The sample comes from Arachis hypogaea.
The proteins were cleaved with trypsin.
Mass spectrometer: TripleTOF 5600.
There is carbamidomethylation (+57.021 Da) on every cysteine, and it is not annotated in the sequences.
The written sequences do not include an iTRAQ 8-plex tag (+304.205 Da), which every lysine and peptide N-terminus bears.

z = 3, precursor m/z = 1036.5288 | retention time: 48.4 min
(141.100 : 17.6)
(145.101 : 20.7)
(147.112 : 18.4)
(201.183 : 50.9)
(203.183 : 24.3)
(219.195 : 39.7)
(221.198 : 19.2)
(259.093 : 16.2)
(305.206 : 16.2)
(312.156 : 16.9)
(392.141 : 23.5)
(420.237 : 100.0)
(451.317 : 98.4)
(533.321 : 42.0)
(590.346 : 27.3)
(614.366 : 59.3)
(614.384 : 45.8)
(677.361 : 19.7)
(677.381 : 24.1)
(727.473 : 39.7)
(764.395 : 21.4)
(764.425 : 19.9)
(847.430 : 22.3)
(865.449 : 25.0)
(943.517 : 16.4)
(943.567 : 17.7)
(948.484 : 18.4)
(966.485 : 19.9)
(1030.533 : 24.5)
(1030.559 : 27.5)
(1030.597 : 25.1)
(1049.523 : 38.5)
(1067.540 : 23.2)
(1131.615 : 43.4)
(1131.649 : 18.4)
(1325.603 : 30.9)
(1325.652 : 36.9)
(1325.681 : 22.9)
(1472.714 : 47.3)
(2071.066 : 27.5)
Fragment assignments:
451.317: y1 +K
614.384: y2 +Y
727.473: y3 +L
1030.559: y6 +SSE
1131.615: y7 +T
420.237: b1 +D
533.321: b2 +L
590.346: b3 +G
677.381: b4 +S
764.395: b5 +S
865.449: b6 +T
966.485: b7 +T
1067.540: b8 +T
1325.652: b11 +SGN
1472.714: b12 +F
847.430: b6-H2O
948.484: b7-H2O
1049.523: b8-H2O
1030.533: prec-H2O+++
392.141: internal-FED
Hits:
- DLGSSTTTSGNFFEDLTSSELYK [high, 99%]
Mods: only the fixed ones; Molecular formula: C122[13C]14H211N31[15N]2O49; Monoisotopic mass: 3106.5444 Da; Bonds covered: 15 of 22; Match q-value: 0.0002; Observed mass: 3106.565 Da